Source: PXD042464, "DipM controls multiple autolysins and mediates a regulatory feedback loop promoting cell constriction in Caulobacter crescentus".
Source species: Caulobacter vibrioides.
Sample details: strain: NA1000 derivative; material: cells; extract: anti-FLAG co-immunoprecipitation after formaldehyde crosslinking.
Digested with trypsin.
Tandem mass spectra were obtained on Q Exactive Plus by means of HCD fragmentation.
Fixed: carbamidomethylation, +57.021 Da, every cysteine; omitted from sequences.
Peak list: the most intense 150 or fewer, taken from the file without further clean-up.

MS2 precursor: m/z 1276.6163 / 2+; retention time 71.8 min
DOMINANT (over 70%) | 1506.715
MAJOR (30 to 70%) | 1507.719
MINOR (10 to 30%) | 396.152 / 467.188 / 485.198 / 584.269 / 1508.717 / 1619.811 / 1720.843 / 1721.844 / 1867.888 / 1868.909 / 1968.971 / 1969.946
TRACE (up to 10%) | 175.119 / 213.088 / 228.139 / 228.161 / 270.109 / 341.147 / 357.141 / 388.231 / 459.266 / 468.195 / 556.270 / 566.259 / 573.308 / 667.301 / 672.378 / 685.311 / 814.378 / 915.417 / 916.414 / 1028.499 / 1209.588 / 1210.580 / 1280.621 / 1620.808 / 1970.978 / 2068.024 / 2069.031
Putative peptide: SGPDGAVTFTLPEAGMYWVNANVR
Match confidence: almost certain
PTMs: none; Molecular formula: C114H170N30O35S; Precursor error: +0.6 ppm; Matched intensity: 90%; Taxon: Caulobacter vibrioides; Observed mass: 2551.218 Da; Order not fixed by the main ion series: S1-D4, G5-A6, P12-E13, G15-W18, N22-V23
Matched peaks: 175.119 y(1) +R, 388.231 y(3) +NV, 459.266 y(4) +A, 573.308 y(5) +N, 672.378 y(6) +V, 1209.588 y(10), 1280.621 y(11) +A, 1506.715 y(13) +PE, 1619.811 y(14) +L, 1720.843 y(15) +T, 1867.888 y(16) +F, 1968.971 y(17) +T, 2068.024 y(18) +V, 357.141 b(4), 485.198 b(6) +GA, 584.269 b(7) +V, 685.311 b(8) +T, 396.152 b(5)-H2O, 467.188 b(6)-H2O, 566.259 b(7)-H2O, 667.301 b(8)-H2O, 814.378 b(9)-H2O, 915.417 b(10)-H2O, 1028.499 b(11)-H2O, 556.270 a(7), 213.088 int(PD), 270.109 int(GPD), 341.147 int(PDGA), 468.195 b(6)-H2O isotope, 916.414 b(10)-H2O isotope, 1507.719 y(13) isotope, 1508.717 y(13) 2nd isotope, 1620.808 y(14) isotope, 1721.844 y(15) isotope, 2069.031 y(18) isotope